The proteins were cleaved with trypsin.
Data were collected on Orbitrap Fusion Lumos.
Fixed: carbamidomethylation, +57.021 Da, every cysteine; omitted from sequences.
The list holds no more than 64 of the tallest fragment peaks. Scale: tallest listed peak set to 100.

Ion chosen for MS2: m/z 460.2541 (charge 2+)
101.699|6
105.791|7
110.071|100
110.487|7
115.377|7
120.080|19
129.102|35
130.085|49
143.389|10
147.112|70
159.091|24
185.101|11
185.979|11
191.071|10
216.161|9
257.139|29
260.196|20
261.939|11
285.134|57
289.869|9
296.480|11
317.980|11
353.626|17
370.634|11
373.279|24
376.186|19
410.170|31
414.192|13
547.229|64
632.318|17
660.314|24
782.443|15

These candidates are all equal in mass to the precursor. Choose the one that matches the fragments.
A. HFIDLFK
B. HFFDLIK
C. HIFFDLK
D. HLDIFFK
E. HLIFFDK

HFFDLIK, candidate B.

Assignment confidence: confident, 99%
Ions assigned:
110.071,imm. H
120.080,imm. F
129.102,y1-H2O
130.085,y1-NH3
147.112,y1
257.139,a2
260.196,y2
285.134,b2
373.279,y3
376.186,int(FDL)
410.170,int(FFD)
414.192,b3-H2O
547.229,b4
632.318,a5
660.314,b5
782.443,y6